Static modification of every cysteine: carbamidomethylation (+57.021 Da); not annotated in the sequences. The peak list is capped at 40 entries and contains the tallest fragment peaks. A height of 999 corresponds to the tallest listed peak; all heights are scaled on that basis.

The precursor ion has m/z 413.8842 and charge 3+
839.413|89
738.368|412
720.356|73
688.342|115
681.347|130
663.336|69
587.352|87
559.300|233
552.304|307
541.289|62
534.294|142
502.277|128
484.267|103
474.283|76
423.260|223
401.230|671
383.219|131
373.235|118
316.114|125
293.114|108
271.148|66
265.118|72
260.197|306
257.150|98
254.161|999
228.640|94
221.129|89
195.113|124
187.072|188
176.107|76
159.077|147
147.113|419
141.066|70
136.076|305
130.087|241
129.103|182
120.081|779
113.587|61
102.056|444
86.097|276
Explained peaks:
L/I immonium 86.097
E immonium 102.056
F immonium 120.081
y1-H2O 129.103
y1-NH3 130.087
Y immonium 136.076
int(TG-H2O) 141.066
y1 147.113
int(TG) 159.077
int(GE) 187.072
b2 254.161
y2 260.197
int(EY-CO) 265.118
b5-H2O^2 271.148
int(EY) 293.114
int(GEE) 316.114
a3 373.235
b3-H2O 383.219
b3 401.230
y3 423.260
a4 474.283
b4-H2O 484.267
b4 502.277
y4-H2O 534.294
b5-H2O 541.289
y4 552.304
b5 559.300
y5-H2O 663.336
y5 681.347
b6 688.342
y6-H2O 720.356
y6 738.368
y7 839.413
Candidates:
* RPFTGEEYLK	near certain, 99%
Molecular formula: C57H86N14O17 | Theoretical neutral mass: 1238.6295 Da | Intensity explained: 93% | Bonds covered: 8 of 9 | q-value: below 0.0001 | Taxon: Photorhabdus laumondii | Residues whose order the peaks leave open: R1-P2

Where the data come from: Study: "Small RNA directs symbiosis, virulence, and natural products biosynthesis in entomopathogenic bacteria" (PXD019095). Derived from Photorhabdus laumondii. Proteolytic enzyme: trypsin. Acquisition was done on Q Exactive.